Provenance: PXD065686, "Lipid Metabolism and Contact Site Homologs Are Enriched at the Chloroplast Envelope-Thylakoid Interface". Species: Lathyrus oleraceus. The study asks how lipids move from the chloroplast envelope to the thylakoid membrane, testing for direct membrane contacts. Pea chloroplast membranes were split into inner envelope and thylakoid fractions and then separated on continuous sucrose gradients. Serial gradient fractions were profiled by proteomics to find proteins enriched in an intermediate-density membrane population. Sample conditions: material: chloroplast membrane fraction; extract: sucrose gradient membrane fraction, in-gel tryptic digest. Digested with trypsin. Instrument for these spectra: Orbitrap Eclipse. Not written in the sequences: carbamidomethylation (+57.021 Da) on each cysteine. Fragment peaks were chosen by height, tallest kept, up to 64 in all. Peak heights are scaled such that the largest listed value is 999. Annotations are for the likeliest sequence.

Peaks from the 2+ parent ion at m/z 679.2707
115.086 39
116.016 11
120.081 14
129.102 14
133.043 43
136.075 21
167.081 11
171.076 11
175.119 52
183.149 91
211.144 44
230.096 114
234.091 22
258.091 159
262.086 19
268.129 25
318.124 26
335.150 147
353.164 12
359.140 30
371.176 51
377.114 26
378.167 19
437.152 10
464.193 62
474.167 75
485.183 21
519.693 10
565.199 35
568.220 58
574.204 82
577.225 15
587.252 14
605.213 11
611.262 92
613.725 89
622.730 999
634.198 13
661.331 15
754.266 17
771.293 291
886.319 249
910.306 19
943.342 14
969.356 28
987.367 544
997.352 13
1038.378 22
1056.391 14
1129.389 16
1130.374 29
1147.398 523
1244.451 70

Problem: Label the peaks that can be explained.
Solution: {"175.12": "y1 +R", "335.15": "y2 +C", "464.19": "y3 +E", "611.26": "y4 +F", "771.29": "y5 +C", "886.32": "y6 +D", "987.37": "y7 +T", "1147.40": "y8 +C", "574.20": "y8(2+)", "1244.45": "y9 +P", "622.73": "y9(2+)", "211.14": "b2 +LP", "371.18": "b3 +C", "587.25": "b5 +TD", "318.12": "y2-NH3", "754.27": "y5-NH3", "969.36": "y7-H2O", "485.18": "y7-H2O(2+)", "1129.39": "y8-H2O", "1130.37": "y8-NH3", "565.20": "y8-H2O(2+)", "613.73": "y9-H2O(2+)", "353.16": "b3-H2O", "183.15": "a2", "230.10": "internal PC-CO", "234.09": "internal CT-CO", "258.09": "internal PC", "262.09": "internal CT", "359.14": "internal PCT", "377.11": "internal CTD", "437.15": "internal CFE", "474.17": "internal PCTD", "634.20": "internal PCTDC", "120.08": "immonium F", "133.04": "immonium C(cam)"}

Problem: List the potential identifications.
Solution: LPCTDCFECR, 99%

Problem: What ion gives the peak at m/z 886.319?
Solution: m/z 886.319 corresponds to y6, i.e. the last 6 residues (DCFECR), charge 1+.

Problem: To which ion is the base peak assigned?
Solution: You are looking at y9(2+) at m/z 622.730, which corresponds to the last 9 residues (PCTDCFECR), charge 2+.

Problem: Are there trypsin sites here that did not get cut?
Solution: Zero.

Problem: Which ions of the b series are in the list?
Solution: b2, b3 and b5.